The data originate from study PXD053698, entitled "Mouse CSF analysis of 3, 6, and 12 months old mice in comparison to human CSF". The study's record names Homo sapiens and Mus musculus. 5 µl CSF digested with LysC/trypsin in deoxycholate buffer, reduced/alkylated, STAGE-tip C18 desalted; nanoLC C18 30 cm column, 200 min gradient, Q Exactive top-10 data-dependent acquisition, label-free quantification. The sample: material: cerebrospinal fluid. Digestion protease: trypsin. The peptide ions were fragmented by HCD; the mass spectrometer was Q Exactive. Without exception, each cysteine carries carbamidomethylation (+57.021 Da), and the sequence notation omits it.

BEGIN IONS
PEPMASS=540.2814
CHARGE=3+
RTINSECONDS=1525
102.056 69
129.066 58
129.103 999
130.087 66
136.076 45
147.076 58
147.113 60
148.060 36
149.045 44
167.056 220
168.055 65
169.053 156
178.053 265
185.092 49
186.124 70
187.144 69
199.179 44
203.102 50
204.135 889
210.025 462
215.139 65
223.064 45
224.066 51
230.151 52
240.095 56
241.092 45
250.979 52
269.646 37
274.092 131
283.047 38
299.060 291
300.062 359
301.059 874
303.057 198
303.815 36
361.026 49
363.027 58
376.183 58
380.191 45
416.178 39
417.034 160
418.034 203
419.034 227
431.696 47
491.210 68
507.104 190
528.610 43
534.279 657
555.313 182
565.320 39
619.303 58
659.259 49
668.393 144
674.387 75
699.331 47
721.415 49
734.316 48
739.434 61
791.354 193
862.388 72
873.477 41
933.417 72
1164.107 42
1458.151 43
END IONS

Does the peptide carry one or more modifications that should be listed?
No, nothing to report.

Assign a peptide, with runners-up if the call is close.
1. ETKTLLAAGDKDGDGK (0.99)

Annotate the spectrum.
147.113 → y1
204.135 → y2
376.183 → y4
491.210 → y5
619.303 → y6
791.354 → y8
862.388 → y9
431.696 → y9++
933.417 → y10
129.103 → y1-H2O
130.087 → y1-NH3
186.124 → y2-H2O
555.313 → b5-H2O
668.393 → b6-H2O
739.434 → b7-H2O
102.056 → a1
203.102 → a2
534.279 → precursor-H2O+++
416.178 → internal-GDKD

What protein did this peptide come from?
Parvalbumin alpha (Pvalb, P32848, Mus musculus), residues 82 to 97.

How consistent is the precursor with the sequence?
The m/z calculates to 540.2809, so the error is +0.9 ppm.

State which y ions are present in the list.
y1, y2, y4, y5, y6, y8, y9 and y10.